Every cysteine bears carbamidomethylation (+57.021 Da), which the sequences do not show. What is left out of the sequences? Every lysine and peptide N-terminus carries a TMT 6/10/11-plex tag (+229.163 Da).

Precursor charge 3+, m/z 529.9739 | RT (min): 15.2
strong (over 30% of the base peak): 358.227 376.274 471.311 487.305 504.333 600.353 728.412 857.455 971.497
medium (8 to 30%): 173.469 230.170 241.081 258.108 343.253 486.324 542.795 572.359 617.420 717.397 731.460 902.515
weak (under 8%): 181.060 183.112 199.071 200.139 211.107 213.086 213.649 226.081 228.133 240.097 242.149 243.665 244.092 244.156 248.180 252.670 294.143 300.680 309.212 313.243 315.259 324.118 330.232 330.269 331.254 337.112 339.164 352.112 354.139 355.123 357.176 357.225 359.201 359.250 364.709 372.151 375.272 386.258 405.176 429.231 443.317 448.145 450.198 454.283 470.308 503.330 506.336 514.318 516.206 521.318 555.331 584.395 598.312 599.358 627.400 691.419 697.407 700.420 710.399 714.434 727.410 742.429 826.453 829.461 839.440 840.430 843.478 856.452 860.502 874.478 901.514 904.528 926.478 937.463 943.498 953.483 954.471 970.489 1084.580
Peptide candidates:
1) QLEQENLQK, 99%
Modifications: only the fixed ones
Molecular formula: C63[13C]8H120N16[15N]2O22
Monoisotopic mass: 1586.9034 Da
Precursor error: -2.2 ppm
Intensity explained: 77%
Backbone bonds with an ion: 8 of 8
Source protein: Putative tropomyosin protein (CTHT_0027890, G0S7E8)
Location: 31-39
Taxon: Chaetomium thermophilum
Residues the ladder does not order: none
Peak annotations:
- y2, 504.333
- y1, 376.274
- b3, 600.353
- b2, 471.311
- b4, 728.412
- b6, 971.497
- b5, 857.455
- y2-NH3, 487.305
- b1, 358.227
- y3, 617.420
- cleaved tag, 230.170
- y4, 731.460
- internal EQ, 258.108
- y2-H2O, 486.324
- a3, 572.359
- b6-NH3, 954.471
- a4, 700.420
- internal NL-CO, 200.139
- internal EN-H2O, 226.081
- a5, 829.461
- y4-NH3, 714.434
- y2-NH3++, 244.156
- a6, 943.498
- internal EQ-H2O, 240.097
- a2, 443.317
- y5-NH3, 843.478
- b5-NH3, 840.430
- internal EN, 244.092
- b7, 1084.580
- y5, 860.502
- b2-NH3, 454.283
- b4-H2O, 710.399
- internal NL, 228.133
- internal ENL-H2O, 339.164
- a1, 330.232
- y3++, 309.212
- internal LQ, 242.149
- b5-H2O, 839.440
- y2++, 252.670
- b6-H2O, 953.483
- internal ENL, 357.176
- internal QEN, 372.151
- internal QEN-H2O, 354.139
- y1-NH3, 359.250

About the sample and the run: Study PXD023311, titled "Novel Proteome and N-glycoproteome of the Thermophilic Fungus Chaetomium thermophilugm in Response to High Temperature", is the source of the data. Organism of origin: Thermochaetoides thermophila. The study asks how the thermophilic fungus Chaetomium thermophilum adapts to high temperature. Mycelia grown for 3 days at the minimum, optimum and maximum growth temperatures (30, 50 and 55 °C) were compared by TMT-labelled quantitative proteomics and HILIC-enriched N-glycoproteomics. Sample conditions: strain: CGMCC 3.17990; material: mycelium; medium: CCM medium; time: 3 days growth; temperature: 30, 50 and 55 °C mixed in one TMT set; fraction: 10. Digestion enzyme: trypsin. MS2 spectra: HCD, acquired on Q Exactive Plus.